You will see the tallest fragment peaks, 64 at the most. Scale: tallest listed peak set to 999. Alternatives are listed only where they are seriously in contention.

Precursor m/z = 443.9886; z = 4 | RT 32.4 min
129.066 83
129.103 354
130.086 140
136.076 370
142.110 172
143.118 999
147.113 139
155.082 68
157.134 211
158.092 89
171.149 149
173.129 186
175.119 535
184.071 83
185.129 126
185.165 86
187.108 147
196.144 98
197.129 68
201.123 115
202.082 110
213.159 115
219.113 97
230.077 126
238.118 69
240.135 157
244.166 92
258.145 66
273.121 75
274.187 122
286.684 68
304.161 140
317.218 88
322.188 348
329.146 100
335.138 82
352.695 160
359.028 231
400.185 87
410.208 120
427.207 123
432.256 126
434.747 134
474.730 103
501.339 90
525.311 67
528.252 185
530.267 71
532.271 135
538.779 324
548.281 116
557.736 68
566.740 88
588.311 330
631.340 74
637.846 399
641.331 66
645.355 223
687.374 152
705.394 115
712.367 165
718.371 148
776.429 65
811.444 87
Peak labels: 175.12 y1, 322.19 y2, 548.28 y4, 352.70 y5^2, 410.21 y6^2, 474.73 y7^2, 538.78 y8^2, 588.31 y9^2, 637.85 y10^2, 687.37 y11^2, 400.19 b3, 158.09 y1-NH3, 530.27 y4-H2O, 143.12 a1, 329.15 int. NDV
Peptide call: [Carbamidomethyl]-LNDVVVKEDRPEFR
Match confidence: fair
Other possibilities: none in contention

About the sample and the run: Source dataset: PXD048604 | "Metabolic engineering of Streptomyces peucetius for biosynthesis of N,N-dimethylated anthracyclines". The sample comes from Streptomyces peucetius subsp. caesius. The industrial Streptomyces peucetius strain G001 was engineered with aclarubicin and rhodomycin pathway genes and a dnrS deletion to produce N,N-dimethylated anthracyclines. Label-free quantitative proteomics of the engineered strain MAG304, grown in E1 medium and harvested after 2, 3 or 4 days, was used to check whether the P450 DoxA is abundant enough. The protease here was trypsin. MS/MS on Q Exactive HF, fragmentation by HCD.